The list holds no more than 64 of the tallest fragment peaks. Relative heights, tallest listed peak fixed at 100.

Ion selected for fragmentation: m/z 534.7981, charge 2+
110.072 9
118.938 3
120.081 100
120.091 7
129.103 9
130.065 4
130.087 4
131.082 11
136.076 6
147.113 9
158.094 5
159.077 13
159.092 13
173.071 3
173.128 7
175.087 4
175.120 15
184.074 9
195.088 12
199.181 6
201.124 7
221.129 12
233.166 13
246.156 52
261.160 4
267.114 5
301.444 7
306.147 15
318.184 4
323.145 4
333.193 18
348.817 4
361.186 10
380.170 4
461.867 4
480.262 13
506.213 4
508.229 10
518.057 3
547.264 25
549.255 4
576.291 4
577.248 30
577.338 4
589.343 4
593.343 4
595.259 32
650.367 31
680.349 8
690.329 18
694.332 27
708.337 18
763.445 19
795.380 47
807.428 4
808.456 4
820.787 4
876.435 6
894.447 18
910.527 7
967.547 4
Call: TGFLGIFWK
Confidence: confident, 99%
Close rivals: n/a
Elemental formula: C55H77N11O11 | Calculated monoisotopic mass: 1067.5804 Da | Precursor mass error: +1.2 ppm | Share of listed intensity explained: 36% | Bonds covered: 8 of 8 | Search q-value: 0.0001 | Protein's organism: Danio rerio | Precursor neutral mass: 1067.582 Da | Residues whose order the peaks leave open: none
Matched peaks: 147.113 = y1; 333.193 = y2; 480.262 = y3; 593.343 = y4; 650.367 = y5; 763.445 = y6; 910.527 = y7; 967.547 = y8; 159.077 = b2; 306.147 = b3; 589.343 = b6; 129.103 = y1-H2O; 130.087 = y1-NH3; 131.082 = a2; 318.184 = int(GFL); 120.081 = Imm-F; 159.092 = Imm-W
Probably mixed in: GHGAGGASIVTFWDAR (3+, m/z 534.60): 175.120 = y1; 195.088 = b2; 246.156 = y2; 323.145 = b4; 361.186 = y3; 380.170 = b5; 508.229 = b7; 547.264 = y4; 595.259 = b8; 694.332 = y5; 795.380 = y6; 894.447 = y7

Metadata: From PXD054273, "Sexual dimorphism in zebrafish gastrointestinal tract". Sample source (organism): Danio rerio. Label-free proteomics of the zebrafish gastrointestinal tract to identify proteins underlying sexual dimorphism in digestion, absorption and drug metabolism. Sample details: material: gastrointestinal tract. Peptides were generated by digestion with trypsin. The instrument was Q Exactive HF, and the fragmentation method was HCD.